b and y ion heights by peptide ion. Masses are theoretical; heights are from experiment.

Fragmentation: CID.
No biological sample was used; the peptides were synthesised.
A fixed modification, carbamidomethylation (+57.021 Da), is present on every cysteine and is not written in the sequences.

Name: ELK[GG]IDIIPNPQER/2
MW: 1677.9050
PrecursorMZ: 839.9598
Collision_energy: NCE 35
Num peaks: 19
485.272 8 b3
529.273 12 y4
575.827 2 b9++
598.356 4 b4
643.316 4 y5
688.383 1 b11++
713.383 3 b5
718.896 7 y11++
740.369 100 y6
752.904 2 b12++
775.438 7 y12++
826.467 9 b6
853.453 30 y7
939.551 30 b7
966.537 8 y8
1036.604 1 b8
1081.564 24 y9
1150.647 3 b9
1194.648 18 y10

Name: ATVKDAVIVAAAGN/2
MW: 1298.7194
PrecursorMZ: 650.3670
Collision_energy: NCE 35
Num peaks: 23
190.082 2 y2
261.119 10 y3
332.156 10 y4
400.255 1 b4
403.194 42 y5
449.274 11 b9++
484.792 51 b10++
502.262 34 y6
520.311 100 b11++
555.830 76 b12++
564.325 2 y12++
584.340 48 b13++
586.320 5 b6
615.346 22 y7
685.388 26 b7
714.414 4 y8
798.472 48 b8
897.540 77 b9
900.479 2 y10
968.578 27 b10
1039.615 27 b11
1110.652 8 b12
1167.673 4 b13

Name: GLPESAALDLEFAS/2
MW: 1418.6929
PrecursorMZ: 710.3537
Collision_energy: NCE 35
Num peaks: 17
324.155 4 y3
397.208 2 b4
453.198 10 y4
484.240 2 b5
555.277 22 b6
566.282 12 y5
626.314 22 b7
681.309 100 y6
739.398 52 b8
794.393 20 y7
854.425 14 b9
865.430 28 y8
936.467 2 y9
967.509 20 b10
1023.499 8 y10
1096.552 14 b11
1243.620 8 b12

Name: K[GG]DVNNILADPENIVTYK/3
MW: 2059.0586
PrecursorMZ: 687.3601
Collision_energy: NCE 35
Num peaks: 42
229.124 3 b3++
286.145 2 b4++
310.176 9 y2
312.192 3 y5++
343.167 4 b5++
358.172 8 b2
369.213 3 y6++
399.709 33 b6++
411.224 36 y3
433.735 7 y7++
456.251 48 b7++
457.241 20 b3
482.261 97 y8++
491.769 50 b8++
510.292 20 y4
539.774 32 y9++
549.283 100 b9++
571.283 8 b4
575.293 29 y10++
597.809 9 b10++
623.376 17 y5
631.835 48 y11++
662.331 27 b11++
719.352 16 b12++
737.419 11 y6
745.398 8 y13++
775.894 23 b13++
798.410 54 b6
802.420 16 y14++
825.428 58 b14++
851.954 8 y15++
866.462 10 y7
875.952 21 b15++
909.468 8 y16++
911.495 21 b7
957.484 23 b16++
963.515 79 y8
982.532 11 b8
1078.542 51 y9
1097.559 18 b9
1149.579 45 y10
1262.663 12 y11

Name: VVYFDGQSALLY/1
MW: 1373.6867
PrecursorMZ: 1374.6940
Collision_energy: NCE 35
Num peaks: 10
624.303 2 b5
751.398 4 y7
809.383 6 b7
866.425 2 y8
896.415 4 b8
967.452 14 b9
1013.494 3 y9
1080.536 53 b10
1176.557 16 y10
1193.620 100 b11

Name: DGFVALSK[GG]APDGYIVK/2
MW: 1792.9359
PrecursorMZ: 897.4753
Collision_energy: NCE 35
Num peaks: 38
320.124 7 b3
359.265 2 y3
419.193 5 b4
431.737 1 y8++
490.230 13 b5
502.264 2 b9++
522.329 4 y4
550.790 1 b10++
552.806 4 y9++
579.350 18 y5
596.322 3 y10++
603.314 14 b6
608.304 1 b11++
636.815 8 b12++
652.864 4 y11++
688.383 9 y12++
690.346 8 b7
694.377 22 y6
718.346 4 b13++
737.917 11 y13++
774.888 8 b14++
791.430 100 y7
811.451 7 y14++
824.422 6 b15++
839.962 15 y15++
862.467 50 y8
932.484 18 b8
1003.521 36 b9
1100.573 4 b10
1104.605 20 y9
1191.637 43 y10
1215.600 7 b11
1272.622 3 b12
1304.721 20 y11
1375.758 12 y12
1435.685 3 b13
1548.769 3 b14
1647.838 8 b15

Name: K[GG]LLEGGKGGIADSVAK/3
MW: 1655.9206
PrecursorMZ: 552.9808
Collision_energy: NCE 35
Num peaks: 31
218.150 3 y2
299.682 2 b4++
328.192 5 b5++
356.229 13 b2
356.703 3 b6++
404.250 13 y4
420.751 3 b7++
449.261 4 b8++
469.313 15 b3
473.272 3 y10++
477.772 3 b9++
501.783 3 y11++
519.277 5 y5
530.293 45 y12++
534.314 100 b10++
569.833 3 b11++
590.314 19 y6
594.815 19 y13++
598.356 12 b4
627.346 11 b12++
651.357 84 y14++
655.377 3 b5
670.862 2 b13++
703.398 4 y7
707.899 11 y15++
712.399 8 b6
720.396 4 b14++
755.915 3 b15++
760.420 5 y8
817.441 19 y9
840.494 3 b7

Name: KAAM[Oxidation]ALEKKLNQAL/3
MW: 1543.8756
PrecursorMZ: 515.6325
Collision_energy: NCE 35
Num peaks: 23
203.139 3 y2
301.670 4 b6++
366.191 2 b7++
407.761 12 y7++
418.212 3 b4
445.241 6 y4
472.282 37 y8++
489.249 66 b5
494.286 62 b9++
550.828 3 b10++
564.343 1 y10++
602.333 5 b6
607.850 5 b11++
637.860 2 y11++
671.879 16 b12++
673.379 25 y12++
686.420 4 y6
707.398 22 b13++
708.898 100 y13++
731.376 5 b7
814.515 3 y7
859.471 1 b8
943.557 2 y8

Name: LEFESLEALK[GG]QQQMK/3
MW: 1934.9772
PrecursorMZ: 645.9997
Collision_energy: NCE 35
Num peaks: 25
243.134 13 b2
278.153 1 y2
390.202 2 b3
406.212 2 y3
452.737 4 y6++
509.279 3 y7++
519.245 1 b4
534.270 2 y4
544.798 3 y8++
606.277 1 b5
609.319 2 y9++
662.329 4 y5
665.861 2 y10++
709.377 14 y11++
765.894 2 b12++
773.898 9 y12++
829.923 2 b13++
847.433 59 y13++
848.404 100 b7
895.443 1 b14++
904.467 4 y6
911.954 21 y14++
919.441 1 b8
1032.525 2 b9
1088.588 1 y8

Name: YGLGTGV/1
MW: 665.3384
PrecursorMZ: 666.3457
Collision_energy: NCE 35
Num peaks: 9
221.092 6 b2
276.155 10 y3
333.177 31 y4
334.176 10 b3
391.198 29 b4
446.261 100 y5
492.245 87 b5
503.282 23 y6
549.267 56 b6

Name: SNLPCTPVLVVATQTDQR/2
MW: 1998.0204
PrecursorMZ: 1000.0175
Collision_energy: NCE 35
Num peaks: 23
303.178 2 y2
519.252 3 y4
647.311 4 y5
673.297 6 b6
748.358 12 y6
819.396 19 y7
842.938 100 y15++
869.419 3 b8
899.480 18 y16++
918.464 20 y8
982.503 6 b9
1017.532 11 y9
1081.571 8 b10
1130.616 9 y10
1180.639 8 b11
1251.677 4 b12
1326.738 23 y12
1352.724 2 b13
1427.785 5 y13
1480.783 2 b14
1587.816 1 y14
1684.869 5 y15
1696.857 3 b16